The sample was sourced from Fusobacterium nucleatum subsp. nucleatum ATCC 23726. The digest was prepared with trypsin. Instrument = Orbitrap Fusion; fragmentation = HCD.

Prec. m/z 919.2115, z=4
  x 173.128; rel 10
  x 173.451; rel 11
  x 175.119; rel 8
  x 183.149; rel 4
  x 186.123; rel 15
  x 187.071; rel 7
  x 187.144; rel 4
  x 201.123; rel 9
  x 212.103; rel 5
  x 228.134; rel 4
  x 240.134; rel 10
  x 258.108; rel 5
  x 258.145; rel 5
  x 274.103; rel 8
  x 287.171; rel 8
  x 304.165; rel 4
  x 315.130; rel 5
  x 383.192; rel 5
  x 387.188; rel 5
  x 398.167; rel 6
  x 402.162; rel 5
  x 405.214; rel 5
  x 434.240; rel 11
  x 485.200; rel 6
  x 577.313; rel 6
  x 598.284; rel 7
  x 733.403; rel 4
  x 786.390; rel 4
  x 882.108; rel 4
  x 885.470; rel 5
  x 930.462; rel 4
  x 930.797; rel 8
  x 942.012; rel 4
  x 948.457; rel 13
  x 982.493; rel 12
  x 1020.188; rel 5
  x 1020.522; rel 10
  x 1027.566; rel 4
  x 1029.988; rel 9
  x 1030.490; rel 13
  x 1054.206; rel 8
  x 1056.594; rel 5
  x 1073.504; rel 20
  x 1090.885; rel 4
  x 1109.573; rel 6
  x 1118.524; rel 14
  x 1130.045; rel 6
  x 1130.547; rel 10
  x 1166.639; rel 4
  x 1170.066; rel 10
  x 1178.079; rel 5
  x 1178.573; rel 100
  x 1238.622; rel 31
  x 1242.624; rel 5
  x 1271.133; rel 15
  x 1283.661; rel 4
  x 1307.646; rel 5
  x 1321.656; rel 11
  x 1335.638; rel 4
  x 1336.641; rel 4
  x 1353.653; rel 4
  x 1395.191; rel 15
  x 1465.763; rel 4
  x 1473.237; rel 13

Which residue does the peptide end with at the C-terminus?
R, arginine.

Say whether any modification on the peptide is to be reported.
Affirmative: deamidation on N24.

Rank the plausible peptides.
LSGEQTIGVFTGKPLSYGGSQGRN[Deamidated]EATGFGVAVTMR - fairly high, 95%

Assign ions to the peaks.
a2 (173.13) | y1 (175.12) | int(GK) (186.12) | int(GE) (187.07) | b2 (201.12) | int(GVA) (228.13) | b3-18 (240.13) | int(EQ) (258.11) | b3 (258.15) | int(SGE) (274.10) | int(TGK) (287.17) | int(GVF) (304.17) | int(GEQ) (315.13) | b4 (387.19) | int(SGEQ) (402.16) | int(GVFT) (405.21) | int(FTGK) (434.24) | y5 (577.31) | b6-18 (598.28) | y7 (733.40) | b9 (885.47) | y27^3+ (930.46) | y27^3+ 13C (930.80) | y19^2+ (948.46) | y29^3+ (982.49) | y30^3+ (1020.19) | y30^3+ 13C (1020.52) | y20^2+ (1029.99) | y20^2+ 13C (1030.49) | y21^2+ (1073.50) | y11 (1109.57) | y22^2+ (1130.05) | y22^2+ 13C (1130.55) | y23-17^2+ (1170.07) | y23^2+ (1178.57) | y12 (1238.62) | y24^2+ (1242.62) | y25^2+ (1271.13) | y26^2+ (1321.66) | y13-18 (1335.64) | y13-18 13C (1336.64) | y13 (1353.65) | y27^2+ (1395.19) | y29^2+ (1473.24)

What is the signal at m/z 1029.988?
m/z 1029.988: y20^2+, the last 20 residues (YGGSQGRNEATGFGVAVTMR), charge 2+.